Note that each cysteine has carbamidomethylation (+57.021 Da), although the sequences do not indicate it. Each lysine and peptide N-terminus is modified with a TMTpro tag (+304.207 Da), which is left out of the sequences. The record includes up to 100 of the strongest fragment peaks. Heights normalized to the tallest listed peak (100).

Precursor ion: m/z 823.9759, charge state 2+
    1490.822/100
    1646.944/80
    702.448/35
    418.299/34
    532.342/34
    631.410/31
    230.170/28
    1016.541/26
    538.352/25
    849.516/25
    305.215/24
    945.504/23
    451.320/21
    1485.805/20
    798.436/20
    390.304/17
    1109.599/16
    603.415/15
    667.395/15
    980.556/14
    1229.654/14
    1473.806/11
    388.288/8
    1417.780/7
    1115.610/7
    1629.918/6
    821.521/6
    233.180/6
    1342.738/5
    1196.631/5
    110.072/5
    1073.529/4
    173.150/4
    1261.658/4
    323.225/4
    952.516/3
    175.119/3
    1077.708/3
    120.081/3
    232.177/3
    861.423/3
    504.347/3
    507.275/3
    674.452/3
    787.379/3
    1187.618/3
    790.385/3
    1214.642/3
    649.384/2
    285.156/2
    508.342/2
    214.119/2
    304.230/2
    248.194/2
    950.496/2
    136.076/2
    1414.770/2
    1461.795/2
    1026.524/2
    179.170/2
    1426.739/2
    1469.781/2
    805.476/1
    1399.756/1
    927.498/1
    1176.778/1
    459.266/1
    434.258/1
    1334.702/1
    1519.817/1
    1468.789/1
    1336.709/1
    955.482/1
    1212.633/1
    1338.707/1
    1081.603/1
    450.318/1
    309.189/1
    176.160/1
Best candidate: LNVAFMESK, 99%
PTMs: only the fixed ones | Precursor mass error: +0.8 ppm | Backbone bonds with an ion: 8 of 8 | Species: Python bivittatus | Measured neutral mass: 1645.937 Da | Residues the ladder does not order: none
Ions assigned: immonium F (120.081), NV internal (214.119), NVA internal (285.156), intact tag (305.215), a1 (390.304), b1 (418.299), y1 (451.320), a2 (504.347), b2 (532.342), y2 (538.352), a3 (603.415), b3 (631.410), y3-H2O (649.384), y3 (667.395), a4 (674.452), b4 (702.448), y4 (798.436), a5 (821.521), b5 (849.516), y5-H2O (927.498), y5 (945.504), b6 (980.556), y6 (1016.541), a7 (1081.603), b7 (1109.599), y7 (1115.610), b8 (1196.631), y8-NH3 (1212.633), y8 (1229.654), p (1646.944)

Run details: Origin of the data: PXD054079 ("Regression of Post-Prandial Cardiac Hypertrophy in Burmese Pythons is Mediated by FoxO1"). Material from Python bivittatus was analysed. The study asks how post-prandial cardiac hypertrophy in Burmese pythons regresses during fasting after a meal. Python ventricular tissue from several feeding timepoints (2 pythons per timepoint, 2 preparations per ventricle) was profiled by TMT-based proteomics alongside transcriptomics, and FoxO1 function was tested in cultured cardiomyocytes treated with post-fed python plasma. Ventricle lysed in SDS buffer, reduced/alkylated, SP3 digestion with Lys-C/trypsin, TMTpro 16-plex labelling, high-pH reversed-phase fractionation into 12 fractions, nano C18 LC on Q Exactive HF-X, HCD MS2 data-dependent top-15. Recorded for this sample: material: heart ventricle tissue; mixed: pooled feeding timepoints (TMT multiplex). Proteolytic enzyme: trypsin. Note that the instrument was Q Exactive HF-X. Multiply charged fragments may be listed at their singly charged m/z, since the data were charge-deconvoluted.